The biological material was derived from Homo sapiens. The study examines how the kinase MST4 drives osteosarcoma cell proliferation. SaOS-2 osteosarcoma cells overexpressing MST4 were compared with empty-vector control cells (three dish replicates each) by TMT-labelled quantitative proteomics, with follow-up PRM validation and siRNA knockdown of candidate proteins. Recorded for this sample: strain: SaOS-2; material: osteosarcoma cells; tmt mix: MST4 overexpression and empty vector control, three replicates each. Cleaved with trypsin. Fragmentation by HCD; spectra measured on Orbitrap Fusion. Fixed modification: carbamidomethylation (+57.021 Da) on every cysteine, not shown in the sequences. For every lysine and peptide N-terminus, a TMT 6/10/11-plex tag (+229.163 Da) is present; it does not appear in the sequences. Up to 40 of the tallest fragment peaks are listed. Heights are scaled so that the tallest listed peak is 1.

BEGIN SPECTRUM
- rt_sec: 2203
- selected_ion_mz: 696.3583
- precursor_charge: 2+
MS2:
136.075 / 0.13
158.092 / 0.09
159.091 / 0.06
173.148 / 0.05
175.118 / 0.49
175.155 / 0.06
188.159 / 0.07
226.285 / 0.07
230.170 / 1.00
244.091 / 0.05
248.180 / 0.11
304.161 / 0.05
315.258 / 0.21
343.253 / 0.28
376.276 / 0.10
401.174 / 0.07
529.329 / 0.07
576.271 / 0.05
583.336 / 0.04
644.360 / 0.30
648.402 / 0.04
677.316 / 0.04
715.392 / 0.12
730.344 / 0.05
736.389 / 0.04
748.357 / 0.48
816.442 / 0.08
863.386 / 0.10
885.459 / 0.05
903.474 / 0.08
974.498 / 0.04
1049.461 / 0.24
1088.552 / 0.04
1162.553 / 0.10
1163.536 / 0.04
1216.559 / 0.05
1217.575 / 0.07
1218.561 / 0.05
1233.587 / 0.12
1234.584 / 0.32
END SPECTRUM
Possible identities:
- LWDATSANER (99%)
Molecular formula: C57[13C]4H95N16[15N]O20; Theoretical neutral mass: 1390.7044 Da; Matched intensity: 72%; Bond coverage: 8 of 9; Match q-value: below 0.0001; Source protein: Apoptotic protease-activating factor 1 (APAF1, O14727)
Annotated peaks:
158.092 → y1-NH3
159.091 → W immonium
175.118 → y1
230.170 → cleaved tag
244.091 → int. NE
304.161 → y2
315.258 → a1
343.253 → b1
401.174 → y3-NH3
529.329 → b2
576.271 → y5
644.360 → b3
677.316 → y6
715.392 → b4
730.344 → y7-H2O
748.357 → y7
816.442 → b5
863.386 → y8
885.459 → b6-H2O
903.474 → b6
1049.461 → y9
1088.552 → b8